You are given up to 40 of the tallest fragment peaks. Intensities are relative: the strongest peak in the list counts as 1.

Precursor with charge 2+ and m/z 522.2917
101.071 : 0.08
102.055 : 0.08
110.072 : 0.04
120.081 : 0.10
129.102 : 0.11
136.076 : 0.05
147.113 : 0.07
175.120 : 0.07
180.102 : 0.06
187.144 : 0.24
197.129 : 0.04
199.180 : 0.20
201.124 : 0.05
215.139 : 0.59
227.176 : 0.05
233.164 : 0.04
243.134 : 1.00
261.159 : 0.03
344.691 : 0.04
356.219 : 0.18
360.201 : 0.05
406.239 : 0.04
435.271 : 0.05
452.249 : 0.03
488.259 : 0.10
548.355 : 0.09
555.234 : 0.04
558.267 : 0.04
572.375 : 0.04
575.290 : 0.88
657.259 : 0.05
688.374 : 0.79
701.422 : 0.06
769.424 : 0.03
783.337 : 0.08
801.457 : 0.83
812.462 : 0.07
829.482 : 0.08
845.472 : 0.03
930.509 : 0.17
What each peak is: y_1 +R = 175.12 | y_3 +NA = 360.20 | y_4 +Q = 488.26 | y_5 +S = 575.29 | y_6 +I = 688.37 | y_6(2+) = 344.69 | y_7 +I = 801.46 | y_8 +E = 930.51 | b_2 +LE = 243.13 | b_3 +I = 356.22 | y_5-NH3 = 558.27 | a_2 = 215.14 | int(II-CO) = 199.18 | int(IS) = 201.12 | int(II) = 227.18 | imm Q = 101.07 | imm E = 102.06
Hits:
1) LEIISQNAR (good)
Elemental formula: C44H78N14O15
Theoretical neutral mass: 1042.5771 Da
Bonds covered: 7 of 8
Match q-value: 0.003
Observed mass: 1042.569 Da
Peptide ends: one end was not made by the enzyme
Order not fixed by the main ion series: N7-A8

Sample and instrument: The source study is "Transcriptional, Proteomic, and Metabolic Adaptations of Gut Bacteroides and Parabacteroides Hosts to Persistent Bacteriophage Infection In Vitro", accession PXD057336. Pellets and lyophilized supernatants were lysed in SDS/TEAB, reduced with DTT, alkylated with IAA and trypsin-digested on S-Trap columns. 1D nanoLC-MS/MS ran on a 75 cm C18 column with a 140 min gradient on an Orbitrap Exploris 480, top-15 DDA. Proteolysis was carried out with trypsin. Fragment spectra were generated by HCD and measured on Orbitrap Exploris 480.